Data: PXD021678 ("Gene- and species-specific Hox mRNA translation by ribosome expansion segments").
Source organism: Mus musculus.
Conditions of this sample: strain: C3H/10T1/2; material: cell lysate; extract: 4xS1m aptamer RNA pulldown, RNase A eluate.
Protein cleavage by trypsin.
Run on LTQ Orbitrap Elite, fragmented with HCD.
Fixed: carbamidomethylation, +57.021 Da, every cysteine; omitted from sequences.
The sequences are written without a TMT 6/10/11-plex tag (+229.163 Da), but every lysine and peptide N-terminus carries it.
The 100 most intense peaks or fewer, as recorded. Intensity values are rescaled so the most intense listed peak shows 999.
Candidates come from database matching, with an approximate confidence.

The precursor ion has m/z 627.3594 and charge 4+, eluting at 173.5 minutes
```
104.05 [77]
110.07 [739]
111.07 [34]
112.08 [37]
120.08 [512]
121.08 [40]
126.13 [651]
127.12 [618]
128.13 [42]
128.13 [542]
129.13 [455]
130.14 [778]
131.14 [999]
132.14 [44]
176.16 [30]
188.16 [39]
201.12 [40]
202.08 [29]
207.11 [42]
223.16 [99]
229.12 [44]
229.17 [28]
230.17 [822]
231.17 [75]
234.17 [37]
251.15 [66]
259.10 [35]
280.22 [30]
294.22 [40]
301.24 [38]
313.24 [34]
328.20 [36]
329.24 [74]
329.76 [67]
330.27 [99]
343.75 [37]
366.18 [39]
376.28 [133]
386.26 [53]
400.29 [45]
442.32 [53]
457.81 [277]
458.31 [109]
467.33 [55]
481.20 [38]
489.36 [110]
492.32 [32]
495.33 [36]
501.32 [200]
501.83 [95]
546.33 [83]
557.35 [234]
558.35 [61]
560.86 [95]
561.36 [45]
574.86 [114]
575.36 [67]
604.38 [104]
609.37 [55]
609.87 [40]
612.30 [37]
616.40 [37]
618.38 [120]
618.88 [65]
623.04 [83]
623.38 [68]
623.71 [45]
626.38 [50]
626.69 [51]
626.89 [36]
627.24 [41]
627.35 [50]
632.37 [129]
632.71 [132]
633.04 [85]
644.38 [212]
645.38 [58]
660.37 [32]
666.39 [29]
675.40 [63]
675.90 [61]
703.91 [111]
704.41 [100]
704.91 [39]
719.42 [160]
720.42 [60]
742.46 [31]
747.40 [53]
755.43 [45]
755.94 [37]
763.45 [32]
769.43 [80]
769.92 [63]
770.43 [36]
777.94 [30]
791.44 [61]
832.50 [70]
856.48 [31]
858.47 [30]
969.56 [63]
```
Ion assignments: 104.05 immonium M, 110.07 immonium H, 111.07 immonium H 13C, 120.08 immonium F, 121.08 immonium F 13C, 126.13 reporter ion, 127.12 reporter ion, 128.13 reporter ion, 128.13 reporter ion, 129.13 reporter ion, 130.14 reporter ion, 131.14 reporter ion, 132.14 reporter ion 13C, 230.17 whole tag, 231.17 whole tag 13C, 259.10 SNG internal, 301.24 a(1), 329.24 b(1), 366.18 HLD internal, 376.28 y(1), 442.32 b(2), 481.20 HLDD internal, 489.36 y(2), 546.33 GMK internal, 557.35 b(3), 558.35 b(3) 13C, 604.38 y(3), 644.38 b(4), 645.38 b(4) 13C, 660.37 NGMK internal, 719.42 y(4), 720.42 y(4) 13C, 763.45 a(5), 769.43 b(10)^2, 769.92 b(10)^2 13C, 770.43 b(10)^2 13C2, 791.44 b(5), 832.50 y(5), 858.47 y(11)^2, 969.56 y(6)
Peptide matches:
- VLDSFSNGMKHLDDLK: probable
Formula: C103[13C]12H187N24[15N]3O32S
Error: +8.6 ppm
Cleavages seen: 11 of 15
Source protein: Hemoglobin subunit beta (HBB, P02070)
Position in protein: 66-81
Neutral mass: 2505.408 Da
Order taken from the database: S6-K10